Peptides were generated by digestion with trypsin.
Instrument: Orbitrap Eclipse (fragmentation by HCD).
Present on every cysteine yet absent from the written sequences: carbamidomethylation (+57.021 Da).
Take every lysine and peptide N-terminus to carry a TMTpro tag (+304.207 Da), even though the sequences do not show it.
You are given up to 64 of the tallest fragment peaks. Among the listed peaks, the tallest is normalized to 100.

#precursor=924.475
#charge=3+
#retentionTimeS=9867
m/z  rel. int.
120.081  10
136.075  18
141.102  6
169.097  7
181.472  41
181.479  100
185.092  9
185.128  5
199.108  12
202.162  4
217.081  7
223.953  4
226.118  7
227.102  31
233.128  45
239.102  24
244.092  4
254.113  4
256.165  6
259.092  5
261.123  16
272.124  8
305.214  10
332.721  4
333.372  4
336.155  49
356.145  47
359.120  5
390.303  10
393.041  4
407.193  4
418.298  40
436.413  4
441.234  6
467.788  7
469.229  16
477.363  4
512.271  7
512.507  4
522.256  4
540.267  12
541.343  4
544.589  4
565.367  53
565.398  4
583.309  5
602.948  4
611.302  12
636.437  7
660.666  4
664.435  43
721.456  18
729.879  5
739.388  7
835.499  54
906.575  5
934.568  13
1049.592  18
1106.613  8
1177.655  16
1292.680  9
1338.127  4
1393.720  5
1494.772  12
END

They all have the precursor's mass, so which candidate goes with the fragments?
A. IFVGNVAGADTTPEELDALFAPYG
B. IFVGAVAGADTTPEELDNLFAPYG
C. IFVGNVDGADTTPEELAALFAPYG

IFVGNVDGADTTPEELAALFAPYG, option C. Matched b and y fragment ions: 9 for A, 7 for B and 15 for C.

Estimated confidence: 99%
Annotation: 120.08 -> F immonium; 136.08 -> Y immonium; 141.10 -> internal AP-28; 169.10 -> internal AP; 185.13 -> internal LA; 199.11 -> internal TP; 217.08 -> internal DT; 227.10 -> internal PE; 233.13 -> internal PY-28; 239.10 -> y2; 244.09 -> internal DGA; 256.17 -> internal LAA; 259.09 -> internal EE; 261.12 -> internal PY; 272.12 -> internal VDG; 305.21 -> whole tag; 336.16 -> y3; 356.15 -> internal PEE; 359.12 -> internal DGAD; 390.30 -> a1; 407.19 -> y4; 418.30 -> b1; 469.23 -> internal PEEL; 540.27 -> internal PEELA; 565.37 -> b2; 611.30 -> internal PEELAA; 636.44 -> a3; 664.44 -> b3; 721.46 -> b4; 835.50 -> b5; 906.58 -> a6; 934.57 -> b6; 1049.59 -> b7; 1106.61 -> b8; 1177.66 -> b9; 1292.68 -> b10; 1393.72 -> b11; 1494.77 -> b12